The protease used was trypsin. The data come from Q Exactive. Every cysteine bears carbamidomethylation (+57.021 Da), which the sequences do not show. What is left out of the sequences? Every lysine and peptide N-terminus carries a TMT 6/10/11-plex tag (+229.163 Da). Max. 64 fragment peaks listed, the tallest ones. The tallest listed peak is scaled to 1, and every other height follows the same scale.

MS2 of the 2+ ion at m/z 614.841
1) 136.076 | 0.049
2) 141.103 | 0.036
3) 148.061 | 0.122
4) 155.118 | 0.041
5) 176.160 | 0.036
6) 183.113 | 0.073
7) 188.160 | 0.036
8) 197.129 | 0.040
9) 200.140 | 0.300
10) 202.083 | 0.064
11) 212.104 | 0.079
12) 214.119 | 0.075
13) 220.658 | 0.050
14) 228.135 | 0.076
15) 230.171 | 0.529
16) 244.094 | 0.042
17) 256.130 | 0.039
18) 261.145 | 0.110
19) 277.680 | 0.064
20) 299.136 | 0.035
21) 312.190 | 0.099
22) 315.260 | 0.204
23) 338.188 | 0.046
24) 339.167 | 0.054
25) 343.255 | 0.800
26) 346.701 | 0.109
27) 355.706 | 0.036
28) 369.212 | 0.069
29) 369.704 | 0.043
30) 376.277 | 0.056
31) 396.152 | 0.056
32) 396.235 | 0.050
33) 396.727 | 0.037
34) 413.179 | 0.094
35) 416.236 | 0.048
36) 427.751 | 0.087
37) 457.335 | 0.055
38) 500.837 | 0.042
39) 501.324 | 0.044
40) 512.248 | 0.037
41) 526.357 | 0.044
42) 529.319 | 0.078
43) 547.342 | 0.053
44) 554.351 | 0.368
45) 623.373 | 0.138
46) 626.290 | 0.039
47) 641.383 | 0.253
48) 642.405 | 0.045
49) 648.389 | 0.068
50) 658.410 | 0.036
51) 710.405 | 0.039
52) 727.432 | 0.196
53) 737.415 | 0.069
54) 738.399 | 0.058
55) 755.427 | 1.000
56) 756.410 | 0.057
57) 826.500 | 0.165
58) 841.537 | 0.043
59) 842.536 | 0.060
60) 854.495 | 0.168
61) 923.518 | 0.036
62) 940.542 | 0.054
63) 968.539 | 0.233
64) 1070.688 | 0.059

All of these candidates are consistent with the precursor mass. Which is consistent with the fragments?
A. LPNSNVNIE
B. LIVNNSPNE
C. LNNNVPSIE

It's A: LPNSNVNIE. Matched b and y ions per candidate: 8 for A, 2 for B and 4 for C.

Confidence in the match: almost certain
Identified fragments: y1+ 148.061, internal-NI-CO 200.140, internal-NS 202.083, internal-PN 212.104, internal-NV 214.119, internal-NI 228.135, intact tag 230.171, y2+ 261.145, internal-PNS 299.136, a1+ 315.260, b1+ 343.255, internal-PNSN 413.179, internal-PNSNV 512.248, a3+ 526.357, b3+ 554.351, b4-H2O+ 623.373, internal-PNSNVN 626.290, b4+ 641.383, a5+ 727.432, b5-H2O+ 737.415, b5-NH3+ 738.399, b5+ 755.427, a6+ 826.500, b6+ 854.495, a7+ 940.542, b7+ 968.539